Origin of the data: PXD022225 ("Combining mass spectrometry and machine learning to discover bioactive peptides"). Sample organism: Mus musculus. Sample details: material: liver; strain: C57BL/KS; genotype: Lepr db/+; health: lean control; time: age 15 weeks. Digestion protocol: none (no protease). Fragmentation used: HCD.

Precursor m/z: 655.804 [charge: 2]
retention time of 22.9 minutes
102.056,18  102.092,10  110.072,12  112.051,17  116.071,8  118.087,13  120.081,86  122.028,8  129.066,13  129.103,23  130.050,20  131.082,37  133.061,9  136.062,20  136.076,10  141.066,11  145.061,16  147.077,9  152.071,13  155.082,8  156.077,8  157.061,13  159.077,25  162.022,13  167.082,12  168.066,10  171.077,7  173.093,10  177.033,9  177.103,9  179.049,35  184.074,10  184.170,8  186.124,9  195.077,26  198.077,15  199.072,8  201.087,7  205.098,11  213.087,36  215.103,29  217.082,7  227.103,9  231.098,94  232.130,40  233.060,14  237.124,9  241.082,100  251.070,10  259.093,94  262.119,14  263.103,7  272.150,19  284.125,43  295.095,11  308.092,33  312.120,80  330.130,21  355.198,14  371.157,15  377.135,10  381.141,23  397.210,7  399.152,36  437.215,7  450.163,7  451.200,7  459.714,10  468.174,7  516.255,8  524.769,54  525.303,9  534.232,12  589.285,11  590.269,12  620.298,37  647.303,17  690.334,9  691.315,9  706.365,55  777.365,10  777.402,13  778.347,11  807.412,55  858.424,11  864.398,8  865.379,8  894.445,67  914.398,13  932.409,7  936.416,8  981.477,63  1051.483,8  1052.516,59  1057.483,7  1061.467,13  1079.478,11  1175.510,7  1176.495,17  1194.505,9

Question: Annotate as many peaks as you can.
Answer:
ion	m/z
y(1) +V	118.087
y(2) +N	232.130
y(6)	706.365
y(7) +T	807.412
y(8) +S	894.445
y(9) +S	981.477
y(10) +A	1052.516
b(2) +EE	259.093
b(3) +A	330.130
b(9)	932.409
b(10) +F	1079.478
y(2)-NH3	215.103
b(2)-H2O	241.082
b(3)-H2O	312.120
b(4)-H2O	399.152
b(9)-H2O	914.398
b(10)-H2O	1061.467
b(11)-H2O	1175.510
b(11)-NH3	1176.495
a(1)	102.056
a(2)	231.098
a(10)	1051.483
internal-AS-CO	131.082
internal-AS-H2O	141.066
internal-AS	159.077
internal-EA-CO	173.093
internal-EA	201.087
internal-NF	262.119
Imm-F	120.081

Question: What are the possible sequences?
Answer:
1. EEASSTGRNFNV (99%)

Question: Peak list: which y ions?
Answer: y1, y2, y6, y7, y8, y9 and y10.

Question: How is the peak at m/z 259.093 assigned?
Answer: At m/z 259.093 the ion is b(2), which denotes the first 2 residues (EE), charge 1+.

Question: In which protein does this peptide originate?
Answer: Major urinary protein 11 (Mup11, P04938), residues 20 to 31 (shared; other genes: 14).